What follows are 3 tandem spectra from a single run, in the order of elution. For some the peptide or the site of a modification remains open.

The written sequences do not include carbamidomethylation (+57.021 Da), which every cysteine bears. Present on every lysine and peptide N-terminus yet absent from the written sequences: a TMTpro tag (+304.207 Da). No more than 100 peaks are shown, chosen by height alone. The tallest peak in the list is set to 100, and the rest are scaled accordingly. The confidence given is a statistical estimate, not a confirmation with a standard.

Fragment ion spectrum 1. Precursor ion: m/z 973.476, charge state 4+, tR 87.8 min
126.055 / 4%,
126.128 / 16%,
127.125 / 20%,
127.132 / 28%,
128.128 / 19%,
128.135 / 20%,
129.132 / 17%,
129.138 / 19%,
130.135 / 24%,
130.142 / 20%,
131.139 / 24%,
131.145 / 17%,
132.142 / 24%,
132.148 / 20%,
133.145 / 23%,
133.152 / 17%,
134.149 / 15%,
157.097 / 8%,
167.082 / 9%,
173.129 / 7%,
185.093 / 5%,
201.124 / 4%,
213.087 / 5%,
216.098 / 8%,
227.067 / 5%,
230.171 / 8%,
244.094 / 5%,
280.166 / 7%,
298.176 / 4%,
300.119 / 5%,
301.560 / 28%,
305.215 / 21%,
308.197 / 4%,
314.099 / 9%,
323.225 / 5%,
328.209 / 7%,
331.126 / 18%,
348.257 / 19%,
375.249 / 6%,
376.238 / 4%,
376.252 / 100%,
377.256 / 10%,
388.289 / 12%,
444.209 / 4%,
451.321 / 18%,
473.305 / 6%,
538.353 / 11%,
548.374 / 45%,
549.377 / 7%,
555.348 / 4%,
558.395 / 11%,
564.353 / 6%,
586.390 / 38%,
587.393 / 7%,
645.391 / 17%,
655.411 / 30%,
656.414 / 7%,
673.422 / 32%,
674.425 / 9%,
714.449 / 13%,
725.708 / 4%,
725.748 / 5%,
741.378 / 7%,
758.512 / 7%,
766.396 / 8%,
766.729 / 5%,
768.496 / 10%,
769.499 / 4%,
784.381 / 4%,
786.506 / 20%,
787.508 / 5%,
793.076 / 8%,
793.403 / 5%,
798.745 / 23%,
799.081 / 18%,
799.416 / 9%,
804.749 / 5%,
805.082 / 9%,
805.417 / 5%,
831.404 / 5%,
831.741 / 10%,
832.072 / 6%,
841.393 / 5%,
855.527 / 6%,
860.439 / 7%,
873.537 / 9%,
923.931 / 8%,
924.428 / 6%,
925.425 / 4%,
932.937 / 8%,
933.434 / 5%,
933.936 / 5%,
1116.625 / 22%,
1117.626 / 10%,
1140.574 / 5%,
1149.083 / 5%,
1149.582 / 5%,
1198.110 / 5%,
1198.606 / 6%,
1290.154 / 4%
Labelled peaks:
- 451.321: y1 +K
- 548.374: y2 +P
- 376.252: b1 +A
- 473.305: b2 +P
- 586.390: b3 +I
- 673.422: b4 +S
- 786.506: b5 +L
- 873.537: b6 +S
- 1116.625: b8 +QD
- 714.449: y4-H3PO4
- 564.353: y7-H3PO4++
- 655.411: b4-H2O
- 768.496: b5-H2O
- 855.527: b6-H2O
- 348.257: a1
- 558.395: a3
- 758.512: a5
- 173.129: int IS-CO
- 185.093: int DP-CO
- 201.124: int IS
- 213.087: int DP
- 216.098: int SQ
- 244.094: int QD
- 280.166: int PIS-H2O
- 298.176: int PIS
- 308.197: int PPL
- 331.126: int SQD
- 444.209: int LSQD
- 305.215: tag ion
- 126.128: tag reporter
- 127.125: tag reporter
- 127.132: tag reporter
- 128.128: tag reporter
- 128.135: tag reporter
- 129.132: tag reporter
- 129.138: tag reporter
- 130.135: tag reporter
- 130.142: tag reporter
- 131.139: tag reporter
- 131.145: tag reporter
- 132.142: tag reporter
- 132.148: tag reporter
- 133.145: tag reporter
- 133.152: tag reporter
- 134.149: tag reporter
- 377.256: b1 isotope
- 549.377: y2 isotope
- 587.393: b3 isotope
- 656.414: b4-H2O isotope
- 674.425: b4 isotope
- 769.499: b5-H2O isotope
- 787.508: b5 isotope
- 1117.626: b8 isotope
Peptide matches:
  APISLSQDPS(+79.97)PPLNGSTTSCGPDRRTPS(+79.97)PK with an M+2 precursor: unlikely, 30%
  APISLSQDPS(+79.97)PPLNGSTTSCGPDRRT(+79.97)PSPK with an M+2 precursor: unlikely, 25%
  none of these: possible, 45%
Too few site-determining ions to place the modification firmly.

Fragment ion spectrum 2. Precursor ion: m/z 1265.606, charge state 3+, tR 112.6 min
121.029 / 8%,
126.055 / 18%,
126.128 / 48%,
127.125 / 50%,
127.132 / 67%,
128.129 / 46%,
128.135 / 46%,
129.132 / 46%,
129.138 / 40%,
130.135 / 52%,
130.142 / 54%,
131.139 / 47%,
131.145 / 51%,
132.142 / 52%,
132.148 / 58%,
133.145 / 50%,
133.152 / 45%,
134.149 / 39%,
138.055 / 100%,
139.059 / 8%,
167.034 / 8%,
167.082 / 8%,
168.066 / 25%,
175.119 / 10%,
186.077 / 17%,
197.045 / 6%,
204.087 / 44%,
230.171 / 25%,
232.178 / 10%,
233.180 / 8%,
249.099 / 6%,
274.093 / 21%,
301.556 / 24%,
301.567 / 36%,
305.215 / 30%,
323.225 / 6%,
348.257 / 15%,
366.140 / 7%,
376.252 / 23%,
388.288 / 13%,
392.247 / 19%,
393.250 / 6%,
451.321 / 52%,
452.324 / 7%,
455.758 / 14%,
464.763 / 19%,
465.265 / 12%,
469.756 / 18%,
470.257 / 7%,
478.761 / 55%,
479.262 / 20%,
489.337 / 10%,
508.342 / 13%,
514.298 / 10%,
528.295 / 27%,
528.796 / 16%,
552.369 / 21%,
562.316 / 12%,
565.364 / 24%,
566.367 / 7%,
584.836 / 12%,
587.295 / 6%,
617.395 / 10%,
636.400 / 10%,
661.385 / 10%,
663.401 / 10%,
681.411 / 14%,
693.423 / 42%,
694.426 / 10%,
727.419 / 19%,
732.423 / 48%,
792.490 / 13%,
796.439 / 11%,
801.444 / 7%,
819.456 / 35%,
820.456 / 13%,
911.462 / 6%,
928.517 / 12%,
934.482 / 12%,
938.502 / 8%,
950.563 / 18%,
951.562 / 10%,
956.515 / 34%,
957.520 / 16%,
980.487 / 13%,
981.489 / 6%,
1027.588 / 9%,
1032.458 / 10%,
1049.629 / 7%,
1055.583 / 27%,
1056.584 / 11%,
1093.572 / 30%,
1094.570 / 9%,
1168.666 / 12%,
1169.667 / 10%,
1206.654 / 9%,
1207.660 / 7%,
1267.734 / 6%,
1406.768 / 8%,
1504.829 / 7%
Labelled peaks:
- 451.321: y1 +K
- 508.342: y2 +G
- 565.364: y3 +G
- 636.400: y4 +A
- 693.423: y5 +G
- 792.490: y6 +V
- 950.563: y8 +GT
- 1049.629: y9 +V
- 392.247: b1 +S
- 1032.458: b7
- 562.316: b3-H3PO4
- 661.385: b4-H3PO4
- 934.482: b7-H3PO4
- 305.215: tag ion
- 126.128: tag reporter
- 127.125: tag reporter
- 127.132: tag reporter
- 128.129: tag reporter
- 128.135: tag reporter
- 129.132: tag reporter
- 129.138: tag reporter
- 130.135: tag reporter
- 130.142: tag reporter
- 131.139: tag reporter
- 131.145: tag reporter
- 132.142: tag reporter
- 132.148: tag reporter
- 133.145: tag reporter
- 133.152: tag reporter
- 134.149: tag reporter
- 393.250: b1 isotope
- 452.324: y1 isotope
- 566.367: y3 isotope
- 694.426: y5 isotope
- 951.562: y8 isotope
Peptide matches:
  STS(+79.97)VSGEIY(+79.97)TLEHNDGSQSDTAVGTVGAGGK with an M+2 precursor: unlikely, 15%
  STSVS(+79.97)GEIY(+79.97)TLEHNDGSQSDTAVGTVGAGGK with an M+2 precursor: unlikely, 10%
  STS(+79.97)VSGEIYT(+79.97)LEHNDGSQSDTAVGTVGAGGK with an M+2 precursor: unlikely, 10%
  STS(+79.97)VSGEIYTLEHNDGS(+79.97)QSDTAVGTVGAGGK with an M+2 precursor: unlikely, 5%
  none of these: possible, 60%
Too few site-determining ions to place the modification firmly.

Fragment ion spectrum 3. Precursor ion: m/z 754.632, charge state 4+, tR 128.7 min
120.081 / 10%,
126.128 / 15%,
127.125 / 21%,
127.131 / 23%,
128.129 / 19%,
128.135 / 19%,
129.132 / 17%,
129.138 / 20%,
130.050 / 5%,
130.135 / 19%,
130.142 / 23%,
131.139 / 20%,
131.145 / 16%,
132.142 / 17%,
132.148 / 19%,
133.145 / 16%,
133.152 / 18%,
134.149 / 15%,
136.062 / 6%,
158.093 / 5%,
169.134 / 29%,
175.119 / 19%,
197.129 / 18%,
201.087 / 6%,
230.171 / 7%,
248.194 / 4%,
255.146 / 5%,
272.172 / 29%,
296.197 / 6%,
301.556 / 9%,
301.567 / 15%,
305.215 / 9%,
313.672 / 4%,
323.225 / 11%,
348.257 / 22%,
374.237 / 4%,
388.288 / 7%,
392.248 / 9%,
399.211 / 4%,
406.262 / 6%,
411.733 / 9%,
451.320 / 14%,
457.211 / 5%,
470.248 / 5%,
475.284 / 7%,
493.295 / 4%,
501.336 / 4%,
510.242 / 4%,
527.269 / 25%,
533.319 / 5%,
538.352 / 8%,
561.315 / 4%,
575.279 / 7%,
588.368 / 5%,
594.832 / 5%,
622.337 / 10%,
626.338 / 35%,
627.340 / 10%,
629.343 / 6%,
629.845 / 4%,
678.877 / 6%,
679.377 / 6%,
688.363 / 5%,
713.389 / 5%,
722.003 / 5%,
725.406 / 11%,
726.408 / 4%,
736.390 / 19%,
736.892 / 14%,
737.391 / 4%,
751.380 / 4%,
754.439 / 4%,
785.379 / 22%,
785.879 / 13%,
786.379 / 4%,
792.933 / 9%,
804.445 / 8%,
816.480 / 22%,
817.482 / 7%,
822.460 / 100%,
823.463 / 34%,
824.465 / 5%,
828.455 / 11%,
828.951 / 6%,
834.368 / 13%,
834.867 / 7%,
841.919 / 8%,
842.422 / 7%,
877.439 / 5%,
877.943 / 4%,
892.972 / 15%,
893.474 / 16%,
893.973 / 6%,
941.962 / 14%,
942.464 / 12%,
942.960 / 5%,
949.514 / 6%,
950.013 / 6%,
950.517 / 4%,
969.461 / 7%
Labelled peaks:
- 175.119: y1 +R
- 399.211: y3 +HS
- 470.248: y4 +A
- 527.269: y5 +G
- 626.338: y6 +V
- 313.672: y6++
- 725.406: y7 +V
- 822.460: y8 +P
- 411.733: y8++
- 406.262: b1 +T
- 834.368: b11++
- 158.093: y1-NH3
- 510.242: y5-NH3
- 804.445: y8-H2O
- 501.336: b2-H2O
- 588.368: b3-H3PO4
- 816.480: b5-H3PO4
- 594.832: b8-H3PO4++
- 785.379: b11-H3PO4++
- 841.919: b12-H3PO4++
- 877.439: b13-H3PO4++
- 941.962: b14-H3PO4++
- 169.134: int VP-CO
- 197.129: int VP
- 201.087: int AE
- 296.197: int VPV
- 561.315: int PVVGAH
- 305.215: tag ion
- 126.128: tag reporter
- 127.125: tag reporter
- 127.131: tag reporter
- 128.129: tag reporter
- 128.135: tag reporter
- 129.132: tag reporter
- 129.138: tag reporter
- 130.135: tag reporter
- 130.142: tag reporter
- 131.139: tag reporter
- 131.145: tag reporter
- 132.142: tag reporter
- 132.148: tag reporter
- 133.145: tag reporter
- 133.152: tag reporter
- 134.149: tag reporter
- 627.340: y6 isotope
- 726.408: y7 isotope
- 785.879: b11-H3PO4++ isotope
- 786.379: b11-H3PO4++ 2nd isotope
- 817.482: b5-H3PO4 isotope
- 823.463: y8 isotope
- 824.465: y8 2nd isotope
- 834.867: b11++ isotope
- 842.422: b12-H3PO4++ isotope
- 877.943: b13-H3PO4++ isotope
- 942.464: b14-H3PO4++ isotope
- 942.960: b14-H3PO4++ 2nd isotope
Peptide matches:
  TLS(+79.97)LDTRDS(+79.97)VDLAELVPVVGAHSR with an M+1 precursor: probable, 95%

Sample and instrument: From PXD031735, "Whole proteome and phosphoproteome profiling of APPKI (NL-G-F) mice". The analysed material came from Mus musculus. Brain proteome and phosphoproteome of APP knock-in (NL-G-F) mice were profiled with TMT labelling and compared with wild type controls to understand molecular changes in amyloid pathology. The sample: material: brain. The peptides come from proteins digested with trypsin. The instrument in this experiment was Q Exactive HF; ions were fragmented by HCD.